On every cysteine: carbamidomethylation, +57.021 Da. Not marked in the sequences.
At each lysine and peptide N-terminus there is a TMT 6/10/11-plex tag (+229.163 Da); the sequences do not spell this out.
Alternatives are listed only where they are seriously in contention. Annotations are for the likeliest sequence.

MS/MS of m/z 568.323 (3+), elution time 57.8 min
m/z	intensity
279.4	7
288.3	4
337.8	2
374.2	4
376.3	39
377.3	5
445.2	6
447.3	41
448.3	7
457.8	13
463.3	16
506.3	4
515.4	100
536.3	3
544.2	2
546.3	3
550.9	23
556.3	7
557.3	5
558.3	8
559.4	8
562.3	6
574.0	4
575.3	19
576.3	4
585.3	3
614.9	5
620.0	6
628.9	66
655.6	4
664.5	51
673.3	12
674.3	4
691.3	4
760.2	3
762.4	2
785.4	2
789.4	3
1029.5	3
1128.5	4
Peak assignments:
m/z 376.3: y1
m/z 447.3: y2
m/z 575.3: y3
m/z 288.3: y3++
m/z 337.8: y4++
m/z 789.4: y5
m/z 585.3: b3
m/z 785.4: b5
m/z 457.8: b6++
m/z 1029.5: b7
m/z 515.4: b7++
m/z 1128.5: b8
m/z 628.9: b9++
m/z 664.5: b10++
m/z 558.3: y3-NH3
m/z 550.9: y8-H2O++
m/z 377.3: y1 iso1
m/z 448.3: y2 iso1
m/z 576.3: y3 iso1
Possible sequences:
1. HFASLEDVQAK (very high, 99%)
Mods: only the fixed ones
Chemical formula: C71[13C]8H125N17[15N]2O22
Monoisotopic mass: 1701.9456 Da
Backbone bonds with an ion: 7 of 10
Protein: Serpin B3 (SERPINB3, P29508)
Location: 220-230
Precursor neutral mass: 1701.947 Da
Termini: one end was not made by the enzyme
Order not fixed by the main ion series: H1-A3, S4-L5

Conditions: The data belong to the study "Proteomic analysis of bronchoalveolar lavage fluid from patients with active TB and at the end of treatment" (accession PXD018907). Organism(s): Homo sapiens. Conditions of this sample: material: bronchoalveolar lavage fluid supernatant; mixed groups: active TB pretreatment and end of treatment in one TMT set; extract: albumin and IgG depleted, C18 StageTip fractionated peptides; fraction: fraction 4. Proteins were subjected to digestion with trypsin. Mass spectrometer Orbitrap Fusion Lumos, fragmentation CID. Fragment masses are of low resolution, good to about 0.5 m/z.